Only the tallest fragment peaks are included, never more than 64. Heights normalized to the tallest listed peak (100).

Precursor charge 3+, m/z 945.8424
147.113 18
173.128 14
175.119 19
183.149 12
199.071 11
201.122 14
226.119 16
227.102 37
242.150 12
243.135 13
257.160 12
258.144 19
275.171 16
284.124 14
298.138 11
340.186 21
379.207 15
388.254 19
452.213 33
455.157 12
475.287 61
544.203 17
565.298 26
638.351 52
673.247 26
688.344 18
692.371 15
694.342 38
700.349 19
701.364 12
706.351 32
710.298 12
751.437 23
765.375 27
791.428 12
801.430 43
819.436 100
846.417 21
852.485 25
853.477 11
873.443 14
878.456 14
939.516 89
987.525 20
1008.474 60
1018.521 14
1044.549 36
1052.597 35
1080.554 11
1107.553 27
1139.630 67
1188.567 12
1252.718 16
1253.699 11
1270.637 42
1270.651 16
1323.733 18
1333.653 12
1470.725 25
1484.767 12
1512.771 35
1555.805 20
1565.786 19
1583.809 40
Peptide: LHTGPEALPAGPELEALSLSTLYSLQK
ID confidence: very high, 99%
Mods: none
Chemical formula: C128H207N31O41
Matched intensity: 69%
Bonds covered: 18 of 26
Source protein: RING finger protein unkempt homolog isoform X5 (Unk, A0A8C2QPR4)
Protein positions: 720-746
Organism: Cricetulus griseus
Marked peaks: b8 at 819.436, y8 at 939.516, y10 at 1139.630, y4 at 475.287, y5 at 638.351, b8-H2O at 801.430, b13 at 1270.637, b16 at 1583.809, internal-PE at 227.102, b11 at 1044.549, b15 at 1512.771, y9 at 1052.597, internal-PAGPE at 452.213, b7 at 706.351, internal-PAGPEL at 565.298, y7 at 852.485, y6 at 751.437, internal-PEL at 340.186, a16 at 1555.805, b10 at 987.525, y2-NH3 at 258.144, y3 at 388.254, b16-H2O at 1565.786, b7-H2O at 688.344, y1 at 147.113, y2 at 275.171, y11 at 1252.718, internal-PAG at 226.119, b14²⁺ at 692.371, internal-LS at 201.122, internal-GPE at 284.124, internal-LS-CO at 173.128, internal-EL at 243.135, internal-LQ at 242.150, y2-H2O at 257.160, a15 at 1484.767, internal-PEA at 298.138

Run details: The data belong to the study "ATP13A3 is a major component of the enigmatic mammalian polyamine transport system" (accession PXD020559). Material from Cricetulus griseus was analysed. The study asks why mutant Chinese hamster ovary cells (CHO-MG) take up less polyamine and resist the polyamine synthesis inhibitor MGBG. Label-free membrane proteomics compared four biological replicates each of wild-type CHO and CHO-MG cells, alongside genome sequencing and knockdown or complementation of ATP13A3. The sample: strain: CHO cells; material: cells; extract: membrane fraction. Digestion was done with trypsin. Note that the instrument was Q Exactive HF. These are deconvoluted peaks, so an ion of higher charge, the precursor included, can appear at its 1+ m/z.